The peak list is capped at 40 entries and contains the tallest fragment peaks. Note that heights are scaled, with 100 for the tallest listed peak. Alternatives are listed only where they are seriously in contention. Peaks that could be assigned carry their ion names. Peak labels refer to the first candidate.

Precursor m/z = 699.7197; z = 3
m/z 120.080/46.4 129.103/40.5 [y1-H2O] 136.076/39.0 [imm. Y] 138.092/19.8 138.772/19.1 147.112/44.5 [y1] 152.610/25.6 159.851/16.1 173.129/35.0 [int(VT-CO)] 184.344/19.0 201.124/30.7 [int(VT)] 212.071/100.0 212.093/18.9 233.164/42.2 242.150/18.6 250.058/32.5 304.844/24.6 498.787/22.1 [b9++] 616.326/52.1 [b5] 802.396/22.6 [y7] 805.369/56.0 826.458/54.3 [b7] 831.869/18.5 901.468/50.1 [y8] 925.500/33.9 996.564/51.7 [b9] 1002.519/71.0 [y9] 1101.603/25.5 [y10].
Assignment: YRPQAPIVAVTVN[Ammonia-loss]DSISRK, very weak

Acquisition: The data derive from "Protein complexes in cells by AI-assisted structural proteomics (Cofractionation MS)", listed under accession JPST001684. The biological material was derived from Bacillus subtilis subsp. subtilis str. 168. Digest: trypsin. Instrument | Q Exactive.